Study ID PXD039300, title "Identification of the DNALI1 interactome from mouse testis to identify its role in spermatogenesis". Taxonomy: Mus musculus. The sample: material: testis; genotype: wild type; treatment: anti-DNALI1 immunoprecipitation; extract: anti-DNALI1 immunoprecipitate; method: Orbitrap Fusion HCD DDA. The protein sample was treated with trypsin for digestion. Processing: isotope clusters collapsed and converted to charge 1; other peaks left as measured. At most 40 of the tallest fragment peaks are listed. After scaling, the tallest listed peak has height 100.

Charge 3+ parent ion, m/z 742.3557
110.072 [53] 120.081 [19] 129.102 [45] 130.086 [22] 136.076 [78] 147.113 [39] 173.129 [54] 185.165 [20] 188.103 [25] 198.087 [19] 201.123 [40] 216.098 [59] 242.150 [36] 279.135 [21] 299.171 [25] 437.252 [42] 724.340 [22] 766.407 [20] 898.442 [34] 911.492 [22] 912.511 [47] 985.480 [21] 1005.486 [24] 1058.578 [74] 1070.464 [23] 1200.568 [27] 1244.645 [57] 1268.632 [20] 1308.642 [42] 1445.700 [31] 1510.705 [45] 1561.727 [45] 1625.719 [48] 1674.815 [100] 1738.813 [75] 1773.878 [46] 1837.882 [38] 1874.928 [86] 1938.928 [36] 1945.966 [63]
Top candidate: NTATVLDSDGSYFM[Carbamidomethyl]YSKLR - 20%; alternatively NTATVLDSDGSYFMYSK[Carbamidomethyl]LR - 15%; alternatively something else - 65%
Measured neutral mass: 2224.045 Da
Marked peaks (first sequence): imm. F = 120.081; imm. Y = 136.076; a(2) = 188.103; b(2)-H2O = 198.087; b(2) = 216.098; y(17)^2+ = 1005.486; y(10) = 1308.642; y(12) = 1510.705; y(13) = 1625.719; y(14) = 1738.813; y(15) = 1837.882; y(16) = 1938.928